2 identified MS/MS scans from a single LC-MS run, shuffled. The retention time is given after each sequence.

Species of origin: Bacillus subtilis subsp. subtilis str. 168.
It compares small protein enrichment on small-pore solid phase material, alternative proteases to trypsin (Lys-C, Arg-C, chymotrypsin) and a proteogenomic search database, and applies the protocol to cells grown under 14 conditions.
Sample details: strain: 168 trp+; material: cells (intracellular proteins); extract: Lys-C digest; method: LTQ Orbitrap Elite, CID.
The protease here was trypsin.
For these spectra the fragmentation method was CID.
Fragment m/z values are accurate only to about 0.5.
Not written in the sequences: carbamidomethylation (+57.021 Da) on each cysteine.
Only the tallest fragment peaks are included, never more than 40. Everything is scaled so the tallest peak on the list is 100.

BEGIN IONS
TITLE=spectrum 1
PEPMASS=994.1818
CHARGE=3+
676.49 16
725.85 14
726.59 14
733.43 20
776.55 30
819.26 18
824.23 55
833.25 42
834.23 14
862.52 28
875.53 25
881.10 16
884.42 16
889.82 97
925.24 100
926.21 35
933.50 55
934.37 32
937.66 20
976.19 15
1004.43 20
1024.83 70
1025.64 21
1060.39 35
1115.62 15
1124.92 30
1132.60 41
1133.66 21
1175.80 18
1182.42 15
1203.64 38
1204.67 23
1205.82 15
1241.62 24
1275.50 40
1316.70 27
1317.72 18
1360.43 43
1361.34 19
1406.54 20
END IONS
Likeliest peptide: AVSGGFVEVRPDHVTILAQAAETAEGIDK (0.99)
Annotated peaks: 925.24 = b18 2+, 889.82 = b17 2+ or y25 3+, 1024.83 = b20 2+, 824.23 = b16-H2O 2+, 933.50 = y9, 1360.43 = b27 2+, 833.25 = b16 2+, 1132.60 = y11, 1275.50 = b25 2+, 1203.64 = y12, 1060.39 = b21 2+, 934.37 = y9 iso1, 1124.92 = b22 2+, 776.55 = b15 2+, 862.52 = y8, 1316.70 = y13, 1204.67 = y12 iso1, 1133.66 = y11 iso1, 733.43 = y7, 937.66 = y27 3+, 1004.43 = y10, 1317.72 = y13 iso1, 676.49 = b13 2+, 884.42 = y17 2+, 1115.62 = b22-H2O 2+ or y11-NH3, 1182.42 = y22 2+, 725.85 = b14 2+
RT: 48.0 min

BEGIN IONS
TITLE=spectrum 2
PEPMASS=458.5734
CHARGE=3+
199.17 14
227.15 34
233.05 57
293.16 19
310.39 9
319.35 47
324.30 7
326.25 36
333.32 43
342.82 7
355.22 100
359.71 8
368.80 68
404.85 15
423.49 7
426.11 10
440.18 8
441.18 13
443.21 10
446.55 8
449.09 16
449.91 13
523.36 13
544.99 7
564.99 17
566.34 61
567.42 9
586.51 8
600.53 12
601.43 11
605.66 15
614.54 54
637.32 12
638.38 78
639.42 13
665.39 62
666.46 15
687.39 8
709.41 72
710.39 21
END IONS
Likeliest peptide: VHISEVADNYVK (0.99)
Annotated peaks: 355.22 = y6 2+, 638.38 = y5, 709.41 = y6, 368.80 = b7 2+, 665.39 = b6, 566.34 = b5, 614.54 = b11 2+, 333.32 = b6 2+, 710.39 = y6 iso1, 564.99 = b10 2+, 404.85 = y7 2+, 666.46 = b6 iso1, 523.36 = y4, 639.42 = y5 iso1, 567.42 = b5 iso1, 359.71 = b7-H2O 2+, 324.30 = b6-H2O 2+
RT: 25.4 min